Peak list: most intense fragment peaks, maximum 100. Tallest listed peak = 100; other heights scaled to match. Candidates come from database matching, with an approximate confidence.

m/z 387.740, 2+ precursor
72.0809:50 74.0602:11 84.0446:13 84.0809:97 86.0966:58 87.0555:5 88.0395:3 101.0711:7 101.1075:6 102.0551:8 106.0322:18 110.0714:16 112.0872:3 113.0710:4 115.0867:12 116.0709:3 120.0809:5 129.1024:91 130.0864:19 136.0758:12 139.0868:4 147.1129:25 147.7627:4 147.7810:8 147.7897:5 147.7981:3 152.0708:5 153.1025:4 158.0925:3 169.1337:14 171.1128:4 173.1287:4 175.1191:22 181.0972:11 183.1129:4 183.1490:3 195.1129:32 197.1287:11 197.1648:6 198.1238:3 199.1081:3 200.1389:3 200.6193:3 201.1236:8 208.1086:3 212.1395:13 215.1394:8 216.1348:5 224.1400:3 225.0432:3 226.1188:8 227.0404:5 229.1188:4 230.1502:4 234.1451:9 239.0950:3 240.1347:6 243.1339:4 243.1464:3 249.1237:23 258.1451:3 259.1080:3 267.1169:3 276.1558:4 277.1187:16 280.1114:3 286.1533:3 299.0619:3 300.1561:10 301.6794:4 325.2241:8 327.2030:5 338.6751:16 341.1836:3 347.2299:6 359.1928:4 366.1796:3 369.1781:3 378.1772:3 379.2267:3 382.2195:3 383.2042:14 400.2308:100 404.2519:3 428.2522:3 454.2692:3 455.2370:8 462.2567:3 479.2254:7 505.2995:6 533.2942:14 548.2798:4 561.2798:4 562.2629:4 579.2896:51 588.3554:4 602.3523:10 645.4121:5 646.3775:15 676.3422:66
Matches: unidentified
Neutral mass: 773.465 Da

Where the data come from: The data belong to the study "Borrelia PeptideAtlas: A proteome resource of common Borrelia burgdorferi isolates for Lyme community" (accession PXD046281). Organism(s): Borreliella burgdorferi. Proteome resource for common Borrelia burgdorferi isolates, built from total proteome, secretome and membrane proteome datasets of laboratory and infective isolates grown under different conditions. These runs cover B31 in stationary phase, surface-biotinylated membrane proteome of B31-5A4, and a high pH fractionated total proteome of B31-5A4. Conditions of this sample: run type: fraction series; strain: B31-5A4; extract: total proteome, high pH reversed-phase fractionation; fraction: fraction 1.